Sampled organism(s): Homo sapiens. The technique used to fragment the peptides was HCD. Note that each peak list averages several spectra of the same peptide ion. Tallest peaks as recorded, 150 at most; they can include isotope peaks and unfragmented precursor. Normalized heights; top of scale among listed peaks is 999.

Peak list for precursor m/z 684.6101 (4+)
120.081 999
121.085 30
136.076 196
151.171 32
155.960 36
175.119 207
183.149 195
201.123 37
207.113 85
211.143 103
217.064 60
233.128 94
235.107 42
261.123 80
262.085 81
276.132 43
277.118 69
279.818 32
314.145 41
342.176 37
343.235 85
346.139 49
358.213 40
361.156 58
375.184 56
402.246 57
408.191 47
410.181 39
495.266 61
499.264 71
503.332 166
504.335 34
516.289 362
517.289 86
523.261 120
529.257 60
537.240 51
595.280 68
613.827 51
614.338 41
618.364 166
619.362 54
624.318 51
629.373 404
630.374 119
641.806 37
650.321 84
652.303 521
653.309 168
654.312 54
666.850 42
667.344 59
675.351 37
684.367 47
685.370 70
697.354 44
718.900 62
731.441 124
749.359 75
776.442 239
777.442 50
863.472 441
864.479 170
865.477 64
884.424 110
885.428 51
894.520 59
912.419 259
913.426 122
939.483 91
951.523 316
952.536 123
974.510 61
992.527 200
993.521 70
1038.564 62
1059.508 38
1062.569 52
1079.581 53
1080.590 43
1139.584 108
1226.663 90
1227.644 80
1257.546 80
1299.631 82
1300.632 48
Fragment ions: 175.119 is y1 +R; 503.332 is y4 +SLK; 618.364 is y5 +D; 731.441 is y6 +I; 894.520 is y7 +Y; 951.523 is y8 +G; 1079.581 is y9 +Q; 1226.663 is y10 +F; 613.827 is y10 2+; 718.900 is y12 2+ +PI; 863.472 is y22 3+; 262.085 is b2 +M(+15.99)N; 361.156 is b3 +V; 529.257 is b9 2+; 1299.631 is b11 +LE; 650.321 is b11 2+; 1062.569 is y9-NH3; 993.521 is b9-CH4SO; 641.806 is b11-NH3 2+; 884.424 is b15-NH3 2+; 183.149 is internal-PI-CO; 201.123 is internal-SL; 211.143 is internal-PI; 276.132 is internal-FQ; 358.213 is internal-PIF; 120.081 is Imm-F; 136.076 is Imm-Y; 121.085 is Imm-F 13C; 504.335 is y4 13C; 614.338 is y10 2+ 13C; 619.362 is y5 13C; 952.536 is y8 13C; 1080.590 is y9 13C; 1300.632 is b11 13C
Peptide call: M(+15.99)NVDTRPINLEPIFQGYIDSLKR
Estimated confidence: secure, 99%
Modifications: oxidation on M1
Calculated mass: 2734.4112 Da
Matched intensity: 46%
Cleavages seen: 13 of 22